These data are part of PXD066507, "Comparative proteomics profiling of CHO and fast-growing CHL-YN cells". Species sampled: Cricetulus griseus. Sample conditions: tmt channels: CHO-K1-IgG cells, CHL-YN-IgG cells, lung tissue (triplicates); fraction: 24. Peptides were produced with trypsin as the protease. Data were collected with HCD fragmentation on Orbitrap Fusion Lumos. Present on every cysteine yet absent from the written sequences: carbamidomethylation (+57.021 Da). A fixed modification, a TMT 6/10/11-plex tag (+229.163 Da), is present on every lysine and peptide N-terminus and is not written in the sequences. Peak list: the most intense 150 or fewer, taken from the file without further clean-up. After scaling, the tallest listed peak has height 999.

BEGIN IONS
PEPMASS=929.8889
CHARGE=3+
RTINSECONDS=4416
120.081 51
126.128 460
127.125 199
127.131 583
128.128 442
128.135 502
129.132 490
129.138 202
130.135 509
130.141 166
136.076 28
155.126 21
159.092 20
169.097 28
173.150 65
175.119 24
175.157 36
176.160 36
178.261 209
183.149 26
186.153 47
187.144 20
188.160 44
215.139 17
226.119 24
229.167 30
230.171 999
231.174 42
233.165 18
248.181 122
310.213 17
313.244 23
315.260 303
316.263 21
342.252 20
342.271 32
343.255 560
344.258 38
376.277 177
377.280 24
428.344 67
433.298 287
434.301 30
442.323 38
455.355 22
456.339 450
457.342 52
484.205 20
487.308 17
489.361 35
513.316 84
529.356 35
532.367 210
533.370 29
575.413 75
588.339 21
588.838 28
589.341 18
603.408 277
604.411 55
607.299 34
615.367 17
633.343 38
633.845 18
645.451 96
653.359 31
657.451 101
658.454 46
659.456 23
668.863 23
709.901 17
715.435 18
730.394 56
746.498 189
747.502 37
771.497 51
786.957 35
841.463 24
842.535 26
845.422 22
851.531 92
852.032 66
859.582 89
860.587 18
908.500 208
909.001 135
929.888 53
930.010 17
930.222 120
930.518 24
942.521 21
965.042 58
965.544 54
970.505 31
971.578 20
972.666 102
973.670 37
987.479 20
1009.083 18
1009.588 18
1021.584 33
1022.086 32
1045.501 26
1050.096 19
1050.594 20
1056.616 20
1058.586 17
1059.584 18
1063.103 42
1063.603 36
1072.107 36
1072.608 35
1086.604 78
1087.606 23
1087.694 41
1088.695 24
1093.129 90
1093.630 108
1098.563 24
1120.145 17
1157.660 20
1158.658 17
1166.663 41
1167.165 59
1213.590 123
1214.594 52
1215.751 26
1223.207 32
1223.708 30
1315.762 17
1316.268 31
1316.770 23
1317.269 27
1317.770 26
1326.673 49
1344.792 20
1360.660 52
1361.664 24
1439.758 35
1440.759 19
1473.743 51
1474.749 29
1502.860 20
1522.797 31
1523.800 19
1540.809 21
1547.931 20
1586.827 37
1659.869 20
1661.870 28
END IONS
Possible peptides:
#1 IIFPAAEDKEQDLITIVGK (prob. 0.99)
Modifications: only the fixed ones; Formula: C120[13C]12H218N25[15N]3O36; Theoretical neutral mass: 2786.6402 Da; Intensity explained: 80%; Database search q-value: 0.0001; Protein match: Vigilin (Hdlbp, G3H4V0); Measured neutral mass: 2786.645 Da; Residues whose order the peaks leave open: P4-A5
Identified fragments:
imm(F): 120.081
reporter: 126.128
reporter: 127.125
reporter: 127.131
reporter: 128.128
reporter: 128.135
reporter: 129.132
reporter: 129.138
reporter: 130.135
reporter: 130.141
internal PA: 169.097
internal IT-CO: 187.144
internal IT: 215.139
whole tag: 230.171
whole tag isotope: 231.174
a1: 315.260
a1 isotope: 316.263
b1: 343.255
b1 isotope: 344.258
y1: 376.277
y1 isotope: 377.280
a2: 428.344
y2: 433.298
y2 isotope: 434.301
b2: 456.339
b2 isotope: 457.342
internal PAAED: 484.205
internal KE: 487.308
y3: 532.367
y3 isotope: 533.370
a3: 575.413
b3: 603.408
b3 isotope: 604.411
internal KEQ: 615.367
y4: 645.451
internal DKEQ: 730.394
y5: 746.498
y5 isotope: 747.502
b5: 771.497
b10^2+: 786.957
internal PAAEDK: 841.463
b6: 842.535
y11^2+: 851.531
y11^2+ isotope: 852.032
y6: 859.582
y6 isotope: 860.587
b12^2+: 908.500
b12^2+ isotope: 909.001
p^3+: 929.888
p^3+ isotope: 930.222
b13^2+: 965.042
b13^2+ isotope: 965.544
b7: 971.578
y7: 972.666
y7 isotope: 973.670
y14^2+: 1009.083
y14^2+ isotope: 1009.588
b14^2+: 1021.584
b14^2+ isotope: 1022.086
b15-H2O^2+: 1063.103
b15-H2O^2+ isotope: 1063.603
b15^2+: 1072.107
b15^2+ isotope: 1072.608
b8: 1086.604
b8 isotope: 1087.606
y8: 1087.694
y8 isotope: 1088.695
y16^2+: 1093.129
y16^2+ isotope: 1093.630
b16-NH3^2+: 1120.145
y17-H2O^2+: 1157.660
y17^2+: 1166.663
y17^2+ isotope: 1167.165
y9: 1215.751
y18^2+: 1223.207
y18^2+ isotope: 1223.708
y10: 1344.792